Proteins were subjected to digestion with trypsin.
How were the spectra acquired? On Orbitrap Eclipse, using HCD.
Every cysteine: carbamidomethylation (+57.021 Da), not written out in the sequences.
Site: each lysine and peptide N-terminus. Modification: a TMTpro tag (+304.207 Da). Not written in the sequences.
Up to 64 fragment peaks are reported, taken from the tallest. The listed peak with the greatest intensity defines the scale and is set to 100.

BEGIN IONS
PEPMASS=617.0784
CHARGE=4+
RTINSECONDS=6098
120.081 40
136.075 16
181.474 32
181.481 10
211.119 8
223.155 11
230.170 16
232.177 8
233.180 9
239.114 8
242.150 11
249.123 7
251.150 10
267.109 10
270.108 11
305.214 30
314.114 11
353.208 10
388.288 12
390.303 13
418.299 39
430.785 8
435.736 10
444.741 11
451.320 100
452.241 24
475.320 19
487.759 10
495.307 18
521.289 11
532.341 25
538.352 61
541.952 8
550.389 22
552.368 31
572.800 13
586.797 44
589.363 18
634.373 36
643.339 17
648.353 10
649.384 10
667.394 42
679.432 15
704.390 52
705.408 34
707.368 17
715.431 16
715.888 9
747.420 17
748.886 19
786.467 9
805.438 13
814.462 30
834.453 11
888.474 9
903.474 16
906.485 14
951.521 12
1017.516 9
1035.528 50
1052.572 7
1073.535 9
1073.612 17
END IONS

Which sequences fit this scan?
  IGGGDTTEHIQTHFESK [85%]
  LGGGDTTEHIQTHFESK [15%]
Mass alone cannot separate the I and L versions.

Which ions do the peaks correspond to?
{"Imm-F": 120.081, "int(TH-CO)": 211.119, "int(HI-CO)": 223.155, "int(TH)": 239.114, "int(IQ)": 242.150, "int(HI)": 251.150, "int(EH)": 267.109, "cleaved tag": 305.214, "a1": 390.303, "b1": 418.299, "y1": 451.320, "b2": 475.320, "b3": 532.341, "y2": 538.352, "b9++": 586.797, "b4": 589.363, "b10++": 643.339, "y3-H2O": 649.384, "y3": 667.394, "b5": 704.390, "b11++": 707.368, "y9++": 715.888, "b12-H2O++": 748.886, "b6": 805.438, "y4": 814.462, "b7-H2O": 888.474, "b7": 906.485, "y5": 951.521, "b8-H2O": 1017.516, "b8": 1035.528, "y6": 1052.572}

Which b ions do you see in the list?
b1, b2, b3, b4, b5, b6, b7, b8, b9, b10 and b11.

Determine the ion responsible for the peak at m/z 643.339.
m/z 643.339 is assigned as b10++, that is, the first 10 residues (IGGGDTTEHI), charge 2+.